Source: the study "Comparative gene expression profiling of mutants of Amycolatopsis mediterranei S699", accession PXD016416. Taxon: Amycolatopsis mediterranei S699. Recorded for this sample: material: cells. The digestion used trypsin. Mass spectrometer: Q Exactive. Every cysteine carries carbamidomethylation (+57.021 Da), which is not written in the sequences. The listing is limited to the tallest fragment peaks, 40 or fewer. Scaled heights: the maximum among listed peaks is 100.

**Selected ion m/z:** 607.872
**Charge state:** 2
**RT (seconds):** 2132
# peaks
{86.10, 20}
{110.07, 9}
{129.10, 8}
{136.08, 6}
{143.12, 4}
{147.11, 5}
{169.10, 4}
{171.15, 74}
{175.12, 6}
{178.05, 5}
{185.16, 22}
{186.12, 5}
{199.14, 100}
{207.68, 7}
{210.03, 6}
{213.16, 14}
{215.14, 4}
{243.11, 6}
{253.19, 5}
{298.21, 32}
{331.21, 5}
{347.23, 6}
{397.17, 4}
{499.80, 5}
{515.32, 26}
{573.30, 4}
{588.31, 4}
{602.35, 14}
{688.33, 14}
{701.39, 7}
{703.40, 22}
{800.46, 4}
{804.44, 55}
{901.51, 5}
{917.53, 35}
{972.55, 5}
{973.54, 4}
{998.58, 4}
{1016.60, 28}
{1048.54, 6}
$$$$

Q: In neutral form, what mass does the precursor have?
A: That works out to 1213.729 Da: (m/z − 1.00728) × 2.

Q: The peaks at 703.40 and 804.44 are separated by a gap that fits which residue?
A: Measured gap 101.04 versus residue mass 101.05: a match to threonine (T).

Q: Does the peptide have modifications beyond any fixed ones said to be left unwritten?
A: Nope.

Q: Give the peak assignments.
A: 147.11 (y1), 347.23 (y3), 515.32 (y5), 602.35 (y6), 703.40 (y7), 804.44 (y8), 917.53 (y9), 1016.60 (y10), 199.14 (b2), 298.21 (b3), 129.10 (y1-H2O), 998.58 (y10-H2O), 499.80 (y10-H2O²⁺), 171.15 (a2), 169.10 (int. PA), 185.16 (int. VL-CO), 213.16 (int. VL), 215.14 (int. LT), 86.10 (imm(L/I))

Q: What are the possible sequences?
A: VVVLTTSPATVK
Confidence: high, 99%

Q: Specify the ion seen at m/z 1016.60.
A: Ion: y10. m/z: 1016.60. Corresponds to the last 10 residues (VLTTSPATVK), charge 1+.

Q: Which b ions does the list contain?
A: b2 and b3.

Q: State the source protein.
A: Sulfonate/nitrate/taurine ABC transporter ATPase (RAM_01300, A0A9R0NQI2), residues 208 to 219.